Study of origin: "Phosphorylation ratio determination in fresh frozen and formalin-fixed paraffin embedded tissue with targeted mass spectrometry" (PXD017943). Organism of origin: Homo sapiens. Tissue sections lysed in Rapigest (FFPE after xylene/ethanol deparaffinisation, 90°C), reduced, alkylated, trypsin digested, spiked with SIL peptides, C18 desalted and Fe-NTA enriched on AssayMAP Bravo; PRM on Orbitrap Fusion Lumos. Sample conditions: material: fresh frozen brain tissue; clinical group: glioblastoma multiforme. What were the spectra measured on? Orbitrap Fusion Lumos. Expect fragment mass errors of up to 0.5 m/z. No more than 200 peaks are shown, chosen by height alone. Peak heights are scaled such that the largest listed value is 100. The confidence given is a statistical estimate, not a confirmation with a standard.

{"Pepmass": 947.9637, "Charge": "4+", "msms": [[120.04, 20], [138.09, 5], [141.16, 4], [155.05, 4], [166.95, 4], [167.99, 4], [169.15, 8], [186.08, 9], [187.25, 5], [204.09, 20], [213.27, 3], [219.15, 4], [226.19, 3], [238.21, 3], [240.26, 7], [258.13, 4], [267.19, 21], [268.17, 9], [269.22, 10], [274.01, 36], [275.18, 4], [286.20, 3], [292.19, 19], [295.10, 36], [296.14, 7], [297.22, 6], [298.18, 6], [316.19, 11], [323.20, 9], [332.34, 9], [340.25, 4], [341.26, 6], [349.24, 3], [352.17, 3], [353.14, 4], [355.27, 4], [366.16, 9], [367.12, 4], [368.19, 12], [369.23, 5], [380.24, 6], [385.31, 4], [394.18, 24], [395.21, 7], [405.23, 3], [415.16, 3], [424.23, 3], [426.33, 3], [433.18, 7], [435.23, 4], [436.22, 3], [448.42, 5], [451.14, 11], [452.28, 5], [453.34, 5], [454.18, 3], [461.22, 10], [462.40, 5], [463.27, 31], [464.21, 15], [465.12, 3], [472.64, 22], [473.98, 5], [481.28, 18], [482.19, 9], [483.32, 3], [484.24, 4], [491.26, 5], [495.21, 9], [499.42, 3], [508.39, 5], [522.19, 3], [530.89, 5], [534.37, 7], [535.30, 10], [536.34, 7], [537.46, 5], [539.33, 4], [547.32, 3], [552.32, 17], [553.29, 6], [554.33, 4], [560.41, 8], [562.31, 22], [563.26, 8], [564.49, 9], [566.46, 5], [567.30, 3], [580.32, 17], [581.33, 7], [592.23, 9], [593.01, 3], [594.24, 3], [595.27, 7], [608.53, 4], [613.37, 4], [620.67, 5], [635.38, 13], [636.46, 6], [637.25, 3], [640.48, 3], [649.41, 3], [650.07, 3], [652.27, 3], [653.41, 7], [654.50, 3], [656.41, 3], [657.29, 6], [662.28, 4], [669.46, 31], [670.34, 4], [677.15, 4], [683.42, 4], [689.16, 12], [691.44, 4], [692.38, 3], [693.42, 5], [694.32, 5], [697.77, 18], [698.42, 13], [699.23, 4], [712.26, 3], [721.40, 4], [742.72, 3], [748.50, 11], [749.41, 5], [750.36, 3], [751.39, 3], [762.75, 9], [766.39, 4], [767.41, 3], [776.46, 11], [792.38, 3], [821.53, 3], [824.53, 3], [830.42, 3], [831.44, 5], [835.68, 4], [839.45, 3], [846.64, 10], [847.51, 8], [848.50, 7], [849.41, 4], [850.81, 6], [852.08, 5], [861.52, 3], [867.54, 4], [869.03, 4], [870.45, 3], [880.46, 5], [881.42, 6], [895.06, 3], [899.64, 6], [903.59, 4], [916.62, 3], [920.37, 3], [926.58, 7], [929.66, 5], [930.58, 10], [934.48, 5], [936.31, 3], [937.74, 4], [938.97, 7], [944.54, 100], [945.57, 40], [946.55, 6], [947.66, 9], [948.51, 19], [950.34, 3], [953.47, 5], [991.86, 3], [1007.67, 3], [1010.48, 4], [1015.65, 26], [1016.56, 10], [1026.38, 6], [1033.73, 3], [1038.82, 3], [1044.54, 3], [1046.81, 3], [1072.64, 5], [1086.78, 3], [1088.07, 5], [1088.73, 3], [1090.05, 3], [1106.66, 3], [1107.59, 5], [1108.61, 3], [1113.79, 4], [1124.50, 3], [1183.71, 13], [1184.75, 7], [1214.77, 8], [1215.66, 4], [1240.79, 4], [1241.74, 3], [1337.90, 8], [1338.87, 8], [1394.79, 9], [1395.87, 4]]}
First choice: FFVSVPGNVLATLNGSVLDS[Phospho]PAEGPGPAAPASEVEGQK
Certainty: 0.65
Could also be: FFVSVPGNVLATLNGS[Phospho]VLDSPAEGPGPAAPASEVEGQK, 0.25; FFVSVPGNVLAT[Phospho]LNGSVLDSPAEGPGPAAPASEVEGQK, 0.10
The doubt is over which residue is modified.
Protein: C-Jun-amino-terminal kinase-interacting protein 3 (MAPK8IP3, Q9UPT6); Protein's organism: Homo sapiens; Observed mass: 3787.826 Da
Peak labels, assuming the first:
Imm-F	120.04
a2	267.19
b2	295.10
y3	332.34
a3	366.16
b3	394.18
b3 isotope	395.21
y4	461.22
b4-18	463.27
b4	481.28
a5	552.32
y5	560.41
b5-18	562.31
b5-18 isotope	563.26
b5	580.32
b5 isotope	581.33
y12(2+)	592.23
y14(2+)	669.46
y7	776.46
y18(2+)	846.64
y9	944.54
y9 isotope	945.57
y10	1015.65
y10 isotope	1016.56
y12	1183.71
y12 isotope	1184.75
y14	1337.90
y15	1394.79
y15 isotope	1395.87